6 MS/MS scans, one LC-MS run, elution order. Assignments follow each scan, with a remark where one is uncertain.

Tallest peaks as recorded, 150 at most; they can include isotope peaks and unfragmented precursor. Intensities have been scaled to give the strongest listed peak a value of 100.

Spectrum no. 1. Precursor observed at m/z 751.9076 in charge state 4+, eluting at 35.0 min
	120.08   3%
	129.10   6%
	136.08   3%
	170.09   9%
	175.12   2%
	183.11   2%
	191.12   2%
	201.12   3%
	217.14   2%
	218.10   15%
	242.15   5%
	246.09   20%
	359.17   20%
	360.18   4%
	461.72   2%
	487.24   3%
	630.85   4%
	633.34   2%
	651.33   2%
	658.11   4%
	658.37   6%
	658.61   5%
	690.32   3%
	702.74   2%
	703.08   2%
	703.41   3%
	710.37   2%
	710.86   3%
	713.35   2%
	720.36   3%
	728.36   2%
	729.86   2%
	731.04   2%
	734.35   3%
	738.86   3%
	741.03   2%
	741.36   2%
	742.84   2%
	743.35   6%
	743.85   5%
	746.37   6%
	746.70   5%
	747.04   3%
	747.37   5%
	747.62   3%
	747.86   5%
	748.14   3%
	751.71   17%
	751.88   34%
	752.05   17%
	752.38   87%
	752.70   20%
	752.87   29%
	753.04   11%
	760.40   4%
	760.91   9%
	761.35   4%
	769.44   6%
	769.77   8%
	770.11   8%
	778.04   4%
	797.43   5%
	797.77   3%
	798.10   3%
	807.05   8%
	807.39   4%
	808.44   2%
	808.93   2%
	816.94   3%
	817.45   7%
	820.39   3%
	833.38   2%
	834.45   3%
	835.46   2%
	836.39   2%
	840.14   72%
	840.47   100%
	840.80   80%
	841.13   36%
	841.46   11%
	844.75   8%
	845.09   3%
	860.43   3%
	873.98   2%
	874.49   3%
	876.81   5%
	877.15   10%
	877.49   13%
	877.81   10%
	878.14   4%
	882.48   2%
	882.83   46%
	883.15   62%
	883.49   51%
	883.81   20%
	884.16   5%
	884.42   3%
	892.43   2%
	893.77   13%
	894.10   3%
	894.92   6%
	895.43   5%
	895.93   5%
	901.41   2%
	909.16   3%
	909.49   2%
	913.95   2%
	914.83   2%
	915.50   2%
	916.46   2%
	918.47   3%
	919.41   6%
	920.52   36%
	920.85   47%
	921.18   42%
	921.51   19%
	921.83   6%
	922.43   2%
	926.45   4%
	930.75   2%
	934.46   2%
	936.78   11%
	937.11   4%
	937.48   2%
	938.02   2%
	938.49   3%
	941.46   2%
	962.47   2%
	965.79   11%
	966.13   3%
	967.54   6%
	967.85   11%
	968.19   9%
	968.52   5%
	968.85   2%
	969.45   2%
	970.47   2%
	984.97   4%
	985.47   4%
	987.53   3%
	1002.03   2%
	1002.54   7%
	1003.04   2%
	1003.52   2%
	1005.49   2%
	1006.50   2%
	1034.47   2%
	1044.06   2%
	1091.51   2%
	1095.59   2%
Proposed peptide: NMIQPDAEQRPSAAALARNTVLRPSLGK - 60%; alternatively another sequence or form - 40%
What each peak is: 702.74 y20 3+, 769.44 y22 3+, 840.14 y24 3+, 882.83 y25 3+, 920.52 y26 3+, 246.09 b2, 359.17 b3, 487.24 b4, 129.10 y1-H2O, 242.15 y5-H2O 2+, 218.10 a2, 360.18 b3 isotope, 769.77 y22 3+ isotope, 770.11 y22 3+ 2nd isotope, 840.47 y24 3+ isotope, 840.80 y24 3+ 2nd isotope, 841.13 y24 3+ 3rd isotope, 883.15 y25 3+ isotope, 883.49 y25 3+ 2nd isotope

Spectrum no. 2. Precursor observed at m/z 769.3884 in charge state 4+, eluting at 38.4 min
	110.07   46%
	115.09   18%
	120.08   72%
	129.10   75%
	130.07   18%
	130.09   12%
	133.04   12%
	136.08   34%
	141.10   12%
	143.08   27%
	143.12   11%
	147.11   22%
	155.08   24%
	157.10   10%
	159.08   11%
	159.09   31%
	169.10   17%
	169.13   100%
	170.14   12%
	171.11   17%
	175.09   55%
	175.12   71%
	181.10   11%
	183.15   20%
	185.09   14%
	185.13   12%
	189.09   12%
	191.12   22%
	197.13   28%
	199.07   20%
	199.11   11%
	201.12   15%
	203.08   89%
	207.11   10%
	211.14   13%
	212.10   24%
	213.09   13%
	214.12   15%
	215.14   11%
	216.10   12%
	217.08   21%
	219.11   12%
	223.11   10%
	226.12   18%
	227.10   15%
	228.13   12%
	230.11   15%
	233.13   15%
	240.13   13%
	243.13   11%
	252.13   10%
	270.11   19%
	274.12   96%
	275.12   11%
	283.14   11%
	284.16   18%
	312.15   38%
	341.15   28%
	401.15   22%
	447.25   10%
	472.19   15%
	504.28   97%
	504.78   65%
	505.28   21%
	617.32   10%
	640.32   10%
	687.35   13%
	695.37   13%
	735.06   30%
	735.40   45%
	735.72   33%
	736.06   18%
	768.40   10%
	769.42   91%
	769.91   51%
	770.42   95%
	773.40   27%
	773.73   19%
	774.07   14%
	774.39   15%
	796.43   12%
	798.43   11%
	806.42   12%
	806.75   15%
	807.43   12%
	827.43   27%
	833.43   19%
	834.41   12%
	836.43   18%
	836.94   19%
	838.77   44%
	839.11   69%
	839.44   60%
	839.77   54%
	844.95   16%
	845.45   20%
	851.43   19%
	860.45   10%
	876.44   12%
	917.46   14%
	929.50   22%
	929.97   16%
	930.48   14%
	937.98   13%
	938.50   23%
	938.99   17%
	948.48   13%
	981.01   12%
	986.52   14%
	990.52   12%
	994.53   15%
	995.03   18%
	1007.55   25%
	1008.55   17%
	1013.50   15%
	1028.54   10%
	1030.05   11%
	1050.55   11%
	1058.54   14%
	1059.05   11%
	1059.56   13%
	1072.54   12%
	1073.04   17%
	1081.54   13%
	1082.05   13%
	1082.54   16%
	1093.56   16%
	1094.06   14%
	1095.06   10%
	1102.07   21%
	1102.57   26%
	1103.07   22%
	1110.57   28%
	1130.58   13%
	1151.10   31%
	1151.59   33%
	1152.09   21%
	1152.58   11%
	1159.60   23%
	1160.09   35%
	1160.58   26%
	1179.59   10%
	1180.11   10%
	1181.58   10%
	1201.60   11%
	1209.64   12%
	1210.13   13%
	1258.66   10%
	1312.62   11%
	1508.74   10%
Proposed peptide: MAAASEPVDSGALWGLERPEPPPTRFHR - 99%
What each peak is: 175.12 y1, 1007.55 y8, 504.28 y8 2+, 617.32 y10 2+, 695.37 y11 2+, 844.95 y14 2+, 937.98 y15 2+, 994.53 y16 2+, 1030.05 y17 2+, 1058.54 y18 2+, 1102.07 y19 2+, 735.06 y19 3+, 1159.60 y20 2+, 773.40 y20 3+, 806.42 y21 3+, 838.77 y22 3+, 203.08 b2, 274.12 b3, 796.43 y6-NH3, 990.52 y8-NH3, 807.43 y13-H2O 2+, 836.43 y14-NH3 2+, 1093.56 y19-NH3 2+, 1151.10 y20-NH3 2+, 175.09 a2, 115.09 int(AA-CO), 143.08 int(AA), 143.12 int(GL-CO), 159.08 int(AS), 169.13 int(PV-CO), 171.11 int(GL), 181.10 int(PT-H2O), 185.13 int(AL), 189.09 int(SE-CO), 197.13 int(PV), 199.07 int(SE-H2O), 199.11 int(PT), 212.10 int(AAS-H2O), 214.12 int(AAA), 215.14 int(LE-CO), 216.10 int(SGA), 217.08 int(SE), 227.10 int(EP), 230.11 int(AAS), 243.13 int(LE), 312.15 int(PVD), 110.07 imm(H), 120.08 imm(F), 159.09 imm(W), 170.14 int(PV-CO) isotope, 275.12 b3 isotope, 504.78 y8 2+ isotope, 505.28 y8 2+ 2nd isotope, 735.40 y19 3+ isotope, 806.75 y21 3+ isotope, 836.94 y14-NH3 2+ isotope, 839.11 y22 3+ isotope, 839.44 y22 3+ 2nd isotope, 839.77 y22 3+ 3rd isotope, 845.45 y14 2+ isotope, 995.03 y16 2+ isotope, 1059.05 y18 2+ isotope, 1059.56 y18 2+ 2nd isotope, 1094.06 y19-NH3 2+ isotope, 1102.57 y19 2+ isotope, 1103.07 y19 2+ 2nd isotope, 1151.59 y20-NH3 2+ isotope, 1152.09 y20-NH3 2+ 2nd isotope

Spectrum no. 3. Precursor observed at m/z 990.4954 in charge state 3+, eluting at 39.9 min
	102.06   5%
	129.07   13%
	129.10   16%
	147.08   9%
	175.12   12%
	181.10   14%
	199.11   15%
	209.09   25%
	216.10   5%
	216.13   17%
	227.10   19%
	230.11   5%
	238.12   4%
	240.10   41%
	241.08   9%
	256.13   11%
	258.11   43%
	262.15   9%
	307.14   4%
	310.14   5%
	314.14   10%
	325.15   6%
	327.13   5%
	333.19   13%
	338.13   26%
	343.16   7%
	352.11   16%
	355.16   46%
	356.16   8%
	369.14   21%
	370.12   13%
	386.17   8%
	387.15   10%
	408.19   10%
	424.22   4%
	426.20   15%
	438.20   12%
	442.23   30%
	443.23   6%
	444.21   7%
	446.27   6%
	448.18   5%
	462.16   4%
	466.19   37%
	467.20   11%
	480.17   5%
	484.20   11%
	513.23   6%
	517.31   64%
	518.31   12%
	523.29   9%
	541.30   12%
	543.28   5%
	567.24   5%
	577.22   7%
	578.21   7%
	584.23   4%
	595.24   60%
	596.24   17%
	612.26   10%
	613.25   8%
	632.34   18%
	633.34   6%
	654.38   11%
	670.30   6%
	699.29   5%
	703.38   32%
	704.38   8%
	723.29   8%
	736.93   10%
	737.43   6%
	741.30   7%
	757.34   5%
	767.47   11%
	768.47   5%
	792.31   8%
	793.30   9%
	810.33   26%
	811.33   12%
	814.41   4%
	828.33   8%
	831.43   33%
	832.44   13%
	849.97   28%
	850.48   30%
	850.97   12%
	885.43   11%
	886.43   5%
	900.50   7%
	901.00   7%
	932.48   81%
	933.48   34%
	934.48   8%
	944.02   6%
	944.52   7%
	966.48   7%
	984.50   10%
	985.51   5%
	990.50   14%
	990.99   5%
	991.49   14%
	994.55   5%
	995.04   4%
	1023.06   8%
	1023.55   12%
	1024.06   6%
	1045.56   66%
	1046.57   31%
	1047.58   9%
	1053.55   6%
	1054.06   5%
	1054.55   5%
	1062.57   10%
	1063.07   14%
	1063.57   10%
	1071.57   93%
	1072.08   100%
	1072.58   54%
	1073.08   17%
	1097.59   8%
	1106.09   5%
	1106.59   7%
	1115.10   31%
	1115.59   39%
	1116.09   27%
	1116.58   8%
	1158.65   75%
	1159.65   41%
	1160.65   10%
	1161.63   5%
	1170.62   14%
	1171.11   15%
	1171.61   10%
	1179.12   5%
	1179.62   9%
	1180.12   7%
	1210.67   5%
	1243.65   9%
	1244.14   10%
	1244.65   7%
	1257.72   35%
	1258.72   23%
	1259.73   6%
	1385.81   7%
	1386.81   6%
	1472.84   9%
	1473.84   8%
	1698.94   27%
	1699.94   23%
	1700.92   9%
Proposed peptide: EPEQEQSPGTSTPESKVLLTQADALASR - 99%
What each peak is: 175.12 y1, 262.15 y2, 333.19 y3, 446.27 y4, 517.31 y5, 632.34 y6, 703.38 y7, 831.43 y8, 932.48 y9, 1045.56 y10, 523.29 y10 2+, 1158.65 y11, 1257.72 y12, 1385.81 y13, 1472.84 y14, 736.93 y14 2+, 1698.94 y16, 849.97 y16 2+, 900.50 y17 2+, 944.02 y18 2+, 994.55 y19 2+, 1023.06 y20 2+, 1071.57 y21 2+, 1115.10 y22 2+, 1179.12 y23 2+, 1243.65 y24 2+, 227.10 b2, 484.20 b4, 613.25 b5, 741.30 b6, 828.33 b7, 814.41 y8-NH3, 1062.57 y21-H2O 2+, 1063.07 y21-NH3 2+, 1106.09 y22-H2O 2+, 209.09 b2-H2O, 338.13 b3-H2O, 466.19 b4-H2O, 595.24 b5-H2O, 723.29 b6-H2O, 810.33 b7-H2O, 102.06 a1, 199.11 a2, 990.50 precursor 3+, 216.10 int(QS), 216.13 int(SK), 230.11 int(TQ), 238.12 int(PGT-H2O), 240.10 int(EQ-H2O), 256.13 int(PGT), 258.11 int(EQ), 314.14 int(PES), 343.16 int(SPGT), 355.16 int(PEQ), 369.14 int(EQE-H2O), 386.17 int(QEQ), 387.15 int(EQE), 442.23 int(PESK), 444.21 int(PGTST), 541.30 int(PESKV), 612.26 int(PEQEQ), 654.38 int(PESKVL), 699.29 int(PEQEQS), 356.16 int(PEQ) isotope, 443.23 int(PESK) isotope, 467.20 b4-H2O isotope, 518.31 y5 isotope, 596.24 b5-H2O isotope, 633.34 y6 isotope, 704.38 y7 isotope, 737.43 y14 2+ isotope, 811.33 b7-H2O isotope, 832.44 y8 isotope, 850.48 y16 2+ isotope, 850.97 y16 2+ 2nd isotope, 933.48 y9 isotope, 934.48 y9 2nd isotope, 944.52 y18 2+ isotope, 1023.55 y20 2+ isotope, 1046.57 y10 isotope, 1047.58 y10 2nd isotope, 1063.57 y21-NH3 2+ isotope, 1072.08 y21 2+ isotope, 1072.58 y21 2+ 2nd isotope, 1073.08 y21 2+ 3rd isotope, 1106.59 y22-H2O 2+ isotope, 1115.59 y22 2+ isotope, 1116.09 y22 2+ 2nd isotope, 1116.58 y22 2+ 3rd isotope, 1159.65 y11 isotope, 1160.65 y11 2nd isotope, 1179.62 y23 2+ isotope, 1180.12 y23 2+ 2nd isotope, 1244.14 y24 2+ isotope, 1244.65 y24 2+ 2nd isotope, 1258.72 y12 isotope, 1386.81 y13 isotope, 1473.84 y14 isotope, 1699.94 y16 isotope

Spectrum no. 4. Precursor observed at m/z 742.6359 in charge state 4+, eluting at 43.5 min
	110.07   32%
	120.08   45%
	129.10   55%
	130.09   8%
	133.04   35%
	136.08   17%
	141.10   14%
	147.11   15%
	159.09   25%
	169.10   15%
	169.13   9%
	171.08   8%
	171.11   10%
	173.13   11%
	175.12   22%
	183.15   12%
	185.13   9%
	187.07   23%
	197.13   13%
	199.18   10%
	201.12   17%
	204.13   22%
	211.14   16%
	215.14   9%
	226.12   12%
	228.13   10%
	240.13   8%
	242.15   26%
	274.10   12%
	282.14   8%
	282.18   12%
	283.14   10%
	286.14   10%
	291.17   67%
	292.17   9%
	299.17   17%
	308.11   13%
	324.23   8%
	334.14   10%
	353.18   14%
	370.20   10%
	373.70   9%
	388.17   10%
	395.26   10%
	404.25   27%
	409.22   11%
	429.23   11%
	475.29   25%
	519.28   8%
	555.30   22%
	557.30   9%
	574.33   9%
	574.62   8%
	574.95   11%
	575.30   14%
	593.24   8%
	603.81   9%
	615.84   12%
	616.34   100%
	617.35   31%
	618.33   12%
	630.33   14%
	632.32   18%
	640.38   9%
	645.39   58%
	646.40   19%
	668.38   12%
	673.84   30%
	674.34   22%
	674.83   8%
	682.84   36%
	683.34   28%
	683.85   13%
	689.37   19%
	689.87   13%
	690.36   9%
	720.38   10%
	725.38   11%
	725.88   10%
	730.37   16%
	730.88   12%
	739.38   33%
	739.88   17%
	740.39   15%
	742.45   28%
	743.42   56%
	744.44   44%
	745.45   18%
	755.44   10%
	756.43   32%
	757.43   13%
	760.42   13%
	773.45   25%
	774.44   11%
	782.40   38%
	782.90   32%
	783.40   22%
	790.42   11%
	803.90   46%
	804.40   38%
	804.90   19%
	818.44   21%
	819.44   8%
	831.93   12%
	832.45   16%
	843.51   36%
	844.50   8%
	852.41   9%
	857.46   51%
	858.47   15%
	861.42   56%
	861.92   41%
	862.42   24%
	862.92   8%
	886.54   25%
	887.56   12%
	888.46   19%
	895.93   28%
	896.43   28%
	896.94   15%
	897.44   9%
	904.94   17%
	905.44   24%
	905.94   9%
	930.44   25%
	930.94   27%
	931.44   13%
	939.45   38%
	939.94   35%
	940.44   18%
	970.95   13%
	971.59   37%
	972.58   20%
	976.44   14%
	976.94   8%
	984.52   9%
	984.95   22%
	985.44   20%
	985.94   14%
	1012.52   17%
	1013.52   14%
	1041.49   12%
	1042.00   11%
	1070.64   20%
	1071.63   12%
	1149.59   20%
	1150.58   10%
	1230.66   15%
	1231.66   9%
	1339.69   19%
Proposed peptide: PERVGVC(+57.02)TLHGGTLEDSC(+57.02)LLQGLAISGK - 90%
What each peak is: 147.11 y1, 204.13 y2, 291.17 y3, 404.25 y4, 475.29 y5, 645.39 y7, 773.45 y8, 886.54 y9, 690.36 y20 3+, 1012.52 b9, 1149.59 b10, 575.30 b10 2+, 603.81 b11 2+, 632.32 b12 2+, 682.84 b13 2+, 739.38 b14 2+, 803.90 b15 2+, 861.42 b16 2+, 574.62 b16 3+, 904.94 b17 2+, 984.95 b18 2+, 1041.49 b19 2+, 129.10 y1-H2O, 130.09 y1-NH3, 755.44 y8-H2O, 756.43 y8-NH3, 673.84 b13-H2O 2+, 730.37 b14-H2O 2+, 852.41 b16-H2O 2+, 895.93 b17-H2O 2+, 976.44 b18-NH3 2+, 242.15 int(GLA), 299.17 int(LQG), 409.22 int(TLHG), 110.07 imm(H), 133.04 imm(C(cam)), 292.17 y3 isotope, 574.95 b16 3+ isotope, 646.40 y7 isotope, 674.34 b13-H2O 2+ isotope, 683.34 b13 2+ isotope, 683.85 b13 2+ 2nd isotope, 730.88 b14-H2O 2+ isotope, 739.88 b14 2+ isotope, 740.39 b14 2+ 2nd isotope, 757.43 y8-NH3 isotope, 804.40 b15 2+ isotope, 804.90 b15 2+ 2nd isotope, 861.92 b16 2+ isotope, 862.42 b16 2+ 2nd isotope, 862.92 b16 2+ 3rd isotope, 896.43 b17-H2O 2+ isotope, 896.94 b17-H2O 2+ 2nd isotope, 897.44 b17-H2O 2+ 3rd isotope, 905.44 b17 2+ isotope, 905.94 b17 2+ 2nd isotope, 976.94 b18-NH3 2+ isotope, 1013.52 b9 isotope, 1042.00 b19 2+ isotope, 1150.58 b10 isotope

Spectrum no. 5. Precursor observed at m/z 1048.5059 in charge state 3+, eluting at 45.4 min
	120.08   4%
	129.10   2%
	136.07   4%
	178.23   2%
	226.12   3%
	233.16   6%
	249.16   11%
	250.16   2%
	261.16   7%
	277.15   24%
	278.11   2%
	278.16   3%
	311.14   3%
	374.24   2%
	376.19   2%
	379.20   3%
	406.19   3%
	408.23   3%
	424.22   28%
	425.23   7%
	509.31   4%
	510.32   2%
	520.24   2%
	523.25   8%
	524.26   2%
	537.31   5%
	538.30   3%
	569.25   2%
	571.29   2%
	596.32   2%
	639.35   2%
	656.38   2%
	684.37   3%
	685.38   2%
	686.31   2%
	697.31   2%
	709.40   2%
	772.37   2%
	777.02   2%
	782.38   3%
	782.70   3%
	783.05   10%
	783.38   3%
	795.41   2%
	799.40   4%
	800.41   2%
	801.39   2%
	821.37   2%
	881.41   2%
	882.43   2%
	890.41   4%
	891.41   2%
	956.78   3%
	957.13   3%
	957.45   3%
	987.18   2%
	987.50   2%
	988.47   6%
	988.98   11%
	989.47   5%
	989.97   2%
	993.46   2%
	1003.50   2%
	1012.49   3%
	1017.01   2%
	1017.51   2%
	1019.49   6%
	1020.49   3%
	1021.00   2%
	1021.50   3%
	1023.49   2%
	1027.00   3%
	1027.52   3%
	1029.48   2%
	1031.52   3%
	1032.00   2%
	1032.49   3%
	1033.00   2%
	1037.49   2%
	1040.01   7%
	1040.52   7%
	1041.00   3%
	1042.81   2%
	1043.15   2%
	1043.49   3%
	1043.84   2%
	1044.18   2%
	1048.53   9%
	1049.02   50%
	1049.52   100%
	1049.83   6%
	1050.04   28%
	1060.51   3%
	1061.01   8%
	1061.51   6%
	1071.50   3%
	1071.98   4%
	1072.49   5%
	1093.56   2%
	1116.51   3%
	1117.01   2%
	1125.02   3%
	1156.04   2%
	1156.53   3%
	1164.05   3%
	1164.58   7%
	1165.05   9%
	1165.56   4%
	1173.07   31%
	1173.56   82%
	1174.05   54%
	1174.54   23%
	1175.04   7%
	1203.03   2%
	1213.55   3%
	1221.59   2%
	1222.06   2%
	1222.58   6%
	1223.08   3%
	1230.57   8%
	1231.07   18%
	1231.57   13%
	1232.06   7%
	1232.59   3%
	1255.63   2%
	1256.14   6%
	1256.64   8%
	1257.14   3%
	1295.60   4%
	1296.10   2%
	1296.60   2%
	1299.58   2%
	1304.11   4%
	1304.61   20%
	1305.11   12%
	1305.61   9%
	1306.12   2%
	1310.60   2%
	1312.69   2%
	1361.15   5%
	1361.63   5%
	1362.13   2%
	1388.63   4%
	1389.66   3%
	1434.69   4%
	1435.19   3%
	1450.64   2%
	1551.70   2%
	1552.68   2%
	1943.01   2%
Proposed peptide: LYFLFDPQGSPVEVTTTNDHGKQYSDGK - 99%
What each peak is: 406.19 y4, 569.25 y5, 697.31 y6, 882.43 y8, 1019.49 y9, 1450.64 y13, 1551.70 y14, 890.41 y16 2+, 988.47 y18 2+, 1032.00 y19 2+, 1060.51 y20 2+, 1173.07 y22 2+, 1230.57 y23 2+, 1304.11 y24 2+, 277.15 b2, 424.22 b3, 537.31 b4, 684.37 b5, 799.40 b6, 129.10 y1-H2O, 1116.51 y10-H2O, 881.41 y16-H2O 2+, 1023.49 y19-NH3 2+, 1164.05 y22-H2O 2+, 1222.06 y23-NH3 2+, 1295.60 y24-NH3 2+, 1361.15 b24-NH3 2+, 249.16 a2, 509.31 a4, 656.38 a5, 1042.81 precursor-NH3 3+, 376.19 int(LFD), 408.23 int(FLF), 523.25 int(FLFD), 571.29 int(YFLF), 120.08 imm(F), 136.07 imm(Y), 250.16 a2 isotope, 278.16 b2 isotope, 425.23 b3 isotope, 524.26 int(FLFD) isotope, 685.38 b5 isotope, 800.41 b6 isotope, 988.98 y18 2+ isotope, 989.47 y18 2+ 2nd isotope, 989.97 y18 2+ 3rd isotope, 1020.49 y9 isotope, 1021.50 y9 2nd isotope, 1032.49 y19 2+ isotope, 1033.00 y19 2+ 2nd isotope, 1043.15 precursor-NH3 3+ isotope, 1043.49 precursor-NH3 3+ 2nd isotope, 1231.07 y23 2+ isotope, 1231.57 y23 2+ 2nd isotope, 1296.10 y24-NH3 2+ isotope, 1296.60 y24-NH3 2+ 2nd isotope

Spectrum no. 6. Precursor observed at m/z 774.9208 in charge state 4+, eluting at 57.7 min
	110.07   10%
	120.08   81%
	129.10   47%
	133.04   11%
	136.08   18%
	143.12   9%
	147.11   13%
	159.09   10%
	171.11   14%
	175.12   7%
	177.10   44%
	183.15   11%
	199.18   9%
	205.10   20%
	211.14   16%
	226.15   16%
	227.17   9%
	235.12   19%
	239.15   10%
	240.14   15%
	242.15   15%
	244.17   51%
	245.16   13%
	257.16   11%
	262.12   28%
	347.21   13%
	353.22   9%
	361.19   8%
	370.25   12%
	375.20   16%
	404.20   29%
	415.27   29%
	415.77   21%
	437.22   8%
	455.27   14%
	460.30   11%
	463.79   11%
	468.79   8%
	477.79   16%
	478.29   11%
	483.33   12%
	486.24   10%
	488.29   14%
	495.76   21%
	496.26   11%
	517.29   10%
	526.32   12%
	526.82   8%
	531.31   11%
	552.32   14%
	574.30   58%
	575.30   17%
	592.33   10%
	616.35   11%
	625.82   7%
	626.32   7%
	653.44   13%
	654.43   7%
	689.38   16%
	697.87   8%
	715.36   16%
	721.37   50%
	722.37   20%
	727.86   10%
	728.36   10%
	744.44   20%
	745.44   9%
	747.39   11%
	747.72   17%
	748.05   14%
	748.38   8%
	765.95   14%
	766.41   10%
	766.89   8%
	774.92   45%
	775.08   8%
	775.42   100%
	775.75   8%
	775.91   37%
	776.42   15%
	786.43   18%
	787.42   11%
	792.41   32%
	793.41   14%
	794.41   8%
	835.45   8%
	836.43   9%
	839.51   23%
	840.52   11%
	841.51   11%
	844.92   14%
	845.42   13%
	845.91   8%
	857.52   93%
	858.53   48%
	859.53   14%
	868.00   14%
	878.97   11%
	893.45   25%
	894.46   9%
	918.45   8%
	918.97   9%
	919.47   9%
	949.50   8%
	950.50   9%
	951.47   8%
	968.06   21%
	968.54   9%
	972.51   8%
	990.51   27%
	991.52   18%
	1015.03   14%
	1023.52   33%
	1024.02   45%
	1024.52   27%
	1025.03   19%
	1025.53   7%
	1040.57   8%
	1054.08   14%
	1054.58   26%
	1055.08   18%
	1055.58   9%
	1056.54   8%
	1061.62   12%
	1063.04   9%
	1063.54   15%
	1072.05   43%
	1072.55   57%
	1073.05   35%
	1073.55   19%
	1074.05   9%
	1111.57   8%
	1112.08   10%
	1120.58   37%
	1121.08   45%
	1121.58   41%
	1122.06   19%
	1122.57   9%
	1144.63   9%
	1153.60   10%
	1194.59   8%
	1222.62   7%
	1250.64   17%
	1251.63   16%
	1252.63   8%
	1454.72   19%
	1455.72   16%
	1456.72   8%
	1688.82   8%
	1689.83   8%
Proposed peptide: GFGLLQKLPPPLFPHPYGFPTAFGLC(+57.02)PK - 99%
What each peak is: 147.11 y1, 244.17 y2, 404.20 y3, 517.29 y4, 574.30 y5, 721.37 y6, 361.19 y6 2+, 792.41 y7, 893.45 y8, 990.51 y9, 495.76 y9 2+, 1194.59 y11, 1454.72 y13, 727.86 y13 2+, 1688.82 y15, 844.92 y15 2+, 918.45 y16 2+, 1023.52 y18 2+, 1072.05 y19 2+, 1120.58 y20 2+, 747.39 y20 3+, 205.10 b2, 262.12 b3, 375.20 b4, 488.29 b5, 616.35 b6, 744.44 b7, 857.52 b8, 477.79 b9 2+, 526.32 b10 2+, 1054.08 b19 2+, 129.10 y1-H2O, 226.15 y2-H2O, 972.51 y9-H2O, 1063.04 y19-H2O 2+, 1063.54 y19-NH3 2+, 1111.57 y20-H2O 2+, 839.51 b8-H2O, 468.79 b9-H2O 2+, 1144.63 b21-NH3 2+, 177.10 a2, 347.21 a4, 460.30 a5, 774.92 precursor 4+, 143.12 int(GL-CO), 171.11 int(GL), 183.15 int(LP-CO), 199.18 int(LL-CO), 211.14 int(LP), 227.17 int(LL), 235.12 int(PH), 242.15 int(LQ), 257.16 int(QK), 370.25 int(LQK), 483.33 int(LLQK), 552.32 int(PPPLF), 592.33 int(PLFPH), 689.38 int(PPLFPH), 110.07 imm(H), 120.08 imm(F), 133.04 imm(C(cam)), 136.08 imm(Y), 478.29 b9 2+ isotope, 496.26 y9 2+ isotope, 526.82 b10 2+ isotope, 575.30 y5 isotope, 722.37 y6 isotope, 728.36 y13 2+ isotope, 747.72 y20 3+ isotope, 793.41 y7 isotope, 794.41 y7 2nd isotope, 840.52 b8-H2O isotope, 845.42 y15 2+ isotope, 858.53 b8 isotope, 859.53 b8 2nd isotope, 894.46 y8 isotope, 991.52 y9 isotope, 1024.02 y18 2+ isotope, 1024.52 y18 2+ 2nd isotope, 1025.03 y18 2+ 3rd isotope, 1054.58 b19 2+ isotope, 1055.08 b19 2+ 2nd isotope, 1055.58 b19 2+ 3rd isotope, 1072.55 y19 2+ isotope, 1073.05 y19 2+ 2nd isotope, 1073.55 y19 2+ 3rd isotope, 1455.72 y13 isotope, 1456.72 y13 2nd isotope, 1689.83 y15 isotope

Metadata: Experimental condition: run type: standard. The fragments were produced by HCD. Origin: chemical peptide synthesis.